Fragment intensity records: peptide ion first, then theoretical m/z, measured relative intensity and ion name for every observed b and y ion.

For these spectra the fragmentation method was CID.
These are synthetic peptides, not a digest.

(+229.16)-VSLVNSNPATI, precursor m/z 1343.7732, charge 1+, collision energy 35
416.271 14 b2
529.355 32 b3
628.423 45 b4
742.466 32 b5
829.498 23 b6
928.510 2 y9
943.541 100 b7
1040.594 7 b8
1111.631 14 b9
1212.679 11 b10

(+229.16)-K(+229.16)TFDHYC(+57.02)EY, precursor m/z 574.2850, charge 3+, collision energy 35
182.081 7 y1
294.218 2 b1^2
471.154 90 y3
475.789 52 b4^2
544.319 100 b5^2
625.850 57 b6^2
634.218 7 y4
705.866 48 b7^2
770.387 21 b8^2
771.277 21 y5
835.544 5 b3
950.571 5 b4

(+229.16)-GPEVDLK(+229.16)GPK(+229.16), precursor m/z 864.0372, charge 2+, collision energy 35
287.192 4 b1
376.276 11 y1
384.244 1 b2
473.328 14 y2
500.850 34 y5^2
513.287 22 b3
530.350 29 y3
558.363 2 y6^2
599.366 7 b7^2
607.897 8 y7^2
612.355 13 b4
627.877 7 b8^2
672.419 1 y8^2
676.403 6 b9^2
720.945 16 y9^2
727.382 100 b5
840.466 15 b6
887.608 21 y4
1000.692 90 y5
1115.719 18 y6
1197.724 23 b7
1214.787 15 y7
1254.746 11 b8
1343.830 1 y8
1351.799 2 b9
1440.883 7 y9

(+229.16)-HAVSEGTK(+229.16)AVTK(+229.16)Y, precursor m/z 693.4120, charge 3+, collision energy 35
367.229 16 b1
370.231 5 y4^2
438.266 16 b2
537.335 19 b3
539.339 9 y2
584.379 7 y6^2
624.367 12 b4
634.903 44 y7^2
640.387 26 y3
663.413 37 y8^2
670.390 35 b9^2
719.925 19 b10^2
727.935 9 y9^2
739.455 30 y4
753.409 21 b5
770.448 5 b11^2
771.451 26 y10^2
810.431 21 b6
820.985 49 y11^2
856.503 100 y12^2
1167.750 2 y6

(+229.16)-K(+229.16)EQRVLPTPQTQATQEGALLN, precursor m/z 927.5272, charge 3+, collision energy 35
359.229 5 y3
550.353 5 b5^2
606.895 18 b6^2
705.945 59 b8^2
716.471 9 b2
818.501 36 b10^2
869.025 14 b11^2
933.054 27 b12^2
968.573 36 b13^2
969.026 36 y18^2
1019.096 27 b14^2
1083.126 41 b15^2
1147.647 41 b16^2
1176.158 18 b17^2
1211.676 82 b18^2
1212.783 100 b6
1268.218 86 b19^2
1370.691 5 y13